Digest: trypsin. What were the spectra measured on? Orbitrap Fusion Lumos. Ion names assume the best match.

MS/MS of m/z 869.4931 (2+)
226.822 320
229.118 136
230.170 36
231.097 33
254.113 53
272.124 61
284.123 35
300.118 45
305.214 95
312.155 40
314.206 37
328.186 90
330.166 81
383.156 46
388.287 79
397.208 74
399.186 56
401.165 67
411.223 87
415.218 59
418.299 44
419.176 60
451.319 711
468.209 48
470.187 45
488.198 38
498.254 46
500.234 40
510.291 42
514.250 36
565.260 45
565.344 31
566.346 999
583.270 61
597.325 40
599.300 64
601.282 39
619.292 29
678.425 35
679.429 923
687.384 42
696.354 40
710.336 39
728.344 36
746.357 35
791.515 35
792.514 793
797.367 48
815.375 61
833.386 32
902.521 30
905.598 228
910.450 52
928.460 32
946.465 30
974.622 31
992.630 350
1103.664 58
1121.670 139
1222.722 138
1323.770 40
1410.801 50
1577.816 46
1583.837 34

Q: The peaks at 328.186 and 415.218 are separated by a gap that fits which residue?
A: Difference 87.032, in line with serine (S) (residue mass 87.032).

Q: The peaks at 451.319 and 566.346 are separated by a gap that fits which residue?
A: A difference of 115.027 is observed; it matches aspartate (D), residue mass 115.027.

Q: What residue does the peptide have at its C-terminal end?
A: Residue: lysine (K).

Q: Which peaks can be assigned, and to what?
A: 229.12 b2, 231.10 internal-TE, 305.21 whole tag, 312.16 internal-ESL-H2O, 314.21 internal-SLL, 328.19 b3, 330.17 internal-ESL, 397.21 b4-H2O, 415.22 b4, 419.18 internal-STTE, 451.32 y1, 498.25 b5-H2O, 566.35 y2, 599.30 b6-H2O, 679.43 y3, 728.34 b7-H2O, 746.36 b7, 792.51 y4, 815.38 b8-H2O, 833.39 b8, 905.60 y5, 928.46 b9-H2O, 946.47 b9, 974.62 y6-H2O, 992.63 y6, 1103.66 y7-H2O, 1121.67 y7, 1222.72 y8, 1323.77 y9, 1410.80 y10

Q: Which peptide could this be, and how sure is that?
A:
  LDVSTTESLLIDK(tmtpro) (near certain, 99%)

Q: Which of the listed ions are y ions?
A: y1, y2, y3, y4, y5, y6, y7, y8, y9 and y10.